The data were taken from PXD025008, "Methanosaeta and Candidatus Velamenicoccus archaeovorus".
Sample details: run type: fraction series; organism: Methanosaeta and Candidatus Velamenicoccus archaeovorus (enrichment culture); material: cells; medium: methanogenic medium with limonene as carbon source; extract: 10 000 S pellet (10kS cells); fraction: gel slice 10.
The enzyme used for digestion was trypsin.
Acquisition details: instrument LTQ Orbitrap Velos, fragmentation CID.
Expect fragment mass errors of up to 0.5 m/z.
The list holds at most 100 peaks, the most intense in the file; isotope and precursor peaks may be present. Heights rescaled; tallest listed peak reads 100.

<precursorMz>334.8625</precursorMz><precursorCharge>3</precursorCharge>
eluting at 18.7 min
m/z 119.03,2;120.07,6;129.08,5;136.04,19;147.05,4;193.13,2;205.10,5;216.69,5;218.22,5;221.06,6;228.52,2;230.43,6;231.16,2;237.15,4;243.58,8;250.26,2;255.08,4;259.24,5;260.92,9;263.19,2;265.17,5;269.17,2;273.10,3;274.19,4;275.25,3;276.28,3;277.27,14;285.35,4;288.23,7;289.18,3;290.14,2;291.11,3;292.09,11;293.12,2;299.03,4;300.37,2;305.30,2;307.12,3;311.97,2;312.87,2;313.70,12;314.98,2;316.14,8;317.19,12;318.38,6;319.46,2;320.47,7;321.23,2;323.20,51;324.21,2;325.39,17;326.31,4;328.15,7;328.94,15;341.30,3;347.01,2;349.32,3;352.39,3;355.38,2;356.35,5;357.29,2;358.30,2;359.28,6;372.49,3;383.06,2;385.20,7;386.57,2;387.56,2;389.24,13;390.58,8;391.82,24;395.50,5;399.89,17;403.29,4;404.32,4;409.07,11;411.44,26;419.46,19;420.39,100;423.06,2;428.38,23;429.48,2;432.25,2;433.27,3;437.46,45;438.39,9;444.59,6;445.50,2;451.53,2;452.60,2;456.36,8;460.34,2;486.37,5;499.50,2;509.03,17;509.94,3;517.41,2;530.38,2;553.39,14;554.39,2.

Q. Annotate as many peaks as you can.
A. 486.37 -> y4; 243.58 -> y4²⁺; 399.89 -> y7²⁺ +SPK; 428.38 -> y8²⁺ +G; 205.10 -> b2 +FG; 292.09 -> b3 +S; 389.24 -> y3 or b4; 328.94 -> p-H2O³⁺

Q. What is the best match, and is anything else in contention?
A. FGSPKPLTR (95%)

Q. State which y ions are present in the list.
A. y4, y7 and y8.

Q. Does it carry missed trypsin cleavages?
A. None present.

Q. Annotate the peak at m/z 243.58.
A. For m/z 243.58, the assignment is y4²⁺: the last 4 residues (PLTR), charge 2+.

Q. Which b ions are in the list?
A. b2 and b3.